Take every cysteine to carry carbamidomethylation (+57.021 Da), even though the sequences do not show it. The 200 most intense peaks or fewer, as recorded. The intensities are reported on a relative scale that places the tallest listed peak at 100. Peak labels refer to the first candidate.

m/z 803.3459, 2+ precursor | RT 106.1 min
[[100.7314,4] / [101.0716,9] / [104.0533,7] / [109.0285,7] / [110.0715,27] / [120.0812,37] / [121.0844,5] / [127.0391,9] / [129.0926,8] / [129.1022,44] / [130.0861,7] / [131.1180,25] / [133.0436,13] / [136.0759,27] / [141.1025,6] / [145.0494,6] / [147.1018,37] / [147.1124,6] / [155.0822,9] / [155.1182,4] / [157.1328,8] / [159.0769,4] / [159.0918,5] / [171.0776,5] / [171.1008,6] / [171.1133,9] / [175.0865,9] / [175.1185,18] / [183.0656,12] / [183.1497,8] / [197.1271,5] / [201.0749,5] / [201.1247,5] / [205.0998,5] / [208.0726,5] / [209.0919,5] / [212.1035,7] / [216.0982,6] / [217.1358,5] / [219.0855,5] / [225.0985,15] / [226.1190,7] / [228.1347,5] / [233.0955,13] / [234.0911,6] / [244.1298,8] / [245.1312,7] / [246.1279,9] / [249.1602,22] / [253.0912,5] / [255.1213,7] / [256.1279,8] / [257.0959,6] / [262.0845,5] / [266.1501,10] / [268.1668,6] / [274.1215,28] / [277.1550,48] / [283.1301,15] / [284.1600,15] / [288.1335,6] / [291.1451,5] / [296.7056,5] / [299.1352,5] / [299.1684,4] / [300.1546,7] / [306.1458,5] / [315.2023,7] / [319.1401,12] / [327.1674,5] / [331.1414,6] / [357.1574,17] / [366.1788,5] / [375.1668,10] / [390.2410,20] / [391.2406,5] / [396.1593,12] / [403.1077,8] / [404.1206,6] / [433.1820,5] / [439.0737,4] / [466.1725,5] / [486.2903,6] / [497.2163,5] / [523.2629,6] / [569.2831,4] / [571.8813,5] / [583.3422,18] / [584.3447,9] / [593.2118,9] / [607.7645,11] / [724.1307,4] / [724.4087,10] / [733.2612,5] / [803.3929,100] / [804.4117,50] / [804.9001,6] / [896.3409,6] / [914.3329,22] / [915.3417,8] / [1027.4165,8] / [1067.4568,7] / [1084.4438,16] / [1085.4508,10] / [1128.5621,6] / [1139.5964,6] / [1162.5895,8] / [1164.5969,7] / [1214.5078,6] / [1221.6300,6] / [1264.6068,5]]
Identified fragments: immonium H = 110.0715, immonium F = 120.0812, immonium F+i = 121.0844, immonium C(cam) = 133.0436, immonium Y = 136.0759, GIG internal = 228.1347, a2 = 246.1279, b2 = 274.1215, TFG-H2O internal = 288.1335, TFG internal = 306.1458, y2 = 319.1401, b3-H2O = 357.1574, b3 = 375.1668, y3 = 433.1820, CTFG internal = 466.1725, y4 = 593.2118, y7-H2O = 896.3409, y7 = 914.3329, y7+i = 915.3417, y8 = 1027.4165, y9 = 1084.4438, y9+i = 1085.4508, y10-NH3 = 1214.5078
Leading candidate: ICTFGIGTYCNHY
Match probability: 99%
Other possibilities: none close
Modified residues: only the fixed ones; Molecular formula: C71H100N18O21S2; Theoretical neutral mass: 1604.6752 Da; Error: +1.3 ppm; Matched intensity: 24%; Bond coverage: 8 of 12; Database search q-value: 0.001; Taxon: Chlamydomonas reinhardtii; Measured neutral mass: 1604.677 Da; Peptide ends: one end was not made by the enzyme

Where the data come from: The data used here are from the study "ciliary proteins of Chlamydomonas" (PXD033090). Sampled organism(s): Chlamydomonas reinhardtii. The sample: strain: 21gr (CC-1690, mt+); genotype: wild type; material: cilia. Protease for the digest: trypsin. Fragment spectra were generated by HCD and measured on Q Exactive HF.